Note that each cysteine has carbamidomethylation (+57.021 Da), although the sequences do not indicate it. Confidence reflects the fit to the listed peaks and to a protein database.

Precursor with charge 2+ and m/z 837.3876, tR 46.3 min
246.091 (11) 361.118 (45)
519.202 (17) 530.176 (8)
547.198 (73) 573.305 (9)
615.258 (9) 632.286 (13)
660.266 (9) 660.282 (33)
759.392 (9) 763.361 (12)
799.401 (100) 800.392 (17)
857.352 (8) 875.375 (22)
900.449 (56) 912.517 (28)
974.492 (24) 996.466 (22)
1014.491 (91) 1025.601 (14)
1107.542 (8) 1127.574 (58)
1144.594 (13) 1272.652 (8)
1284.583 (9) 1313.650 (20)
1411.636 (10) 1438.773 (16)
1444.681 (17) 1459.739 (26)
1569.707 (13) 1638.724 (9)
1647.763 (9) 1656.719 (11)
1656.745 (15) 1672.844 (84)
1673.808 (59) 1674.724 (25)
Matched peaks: 799.401 is y7, 900.449 is y8 +T, 1014.491 is y9 +N, 1127.574 is y10 +I, 1313.650 is y11 +W, 246.091 is b2 +NM, 361.118 is b3 +D, 547.198 is b4 +W, 660.282 is b5 +I, 875.375 is b7 +NT, 530.176 is b4-NH3, 519.202 is a4, 632.286 is a5
Likeliest peptide: NMDWINTPTGFSYK
How sure: highly likely
Also possible: none
Chemical formula: C76H108N18O23S | Monoisotopic mass: 1672.7555 Da | Precursor error: +3.0 ppm | Matched intensity: 53% | Bonds covered: 6 of 13 | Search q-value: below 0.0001 | Precursor neutral mass: 1672.761 Da | Order not shown by the fragments: N1-M2, P8-K14

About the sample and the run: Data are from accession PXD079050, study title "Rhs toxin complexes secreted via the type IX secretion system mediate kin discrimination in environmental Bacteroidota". The sample was sourced from Chryseobacterium nematophagum. Sample details: material: culture supernatant (secreted proteins); time: overnight culture; extract: TCA precipitation. The peptides result from digestion with trypsin. For these measurements the instrument was timsTOF HT.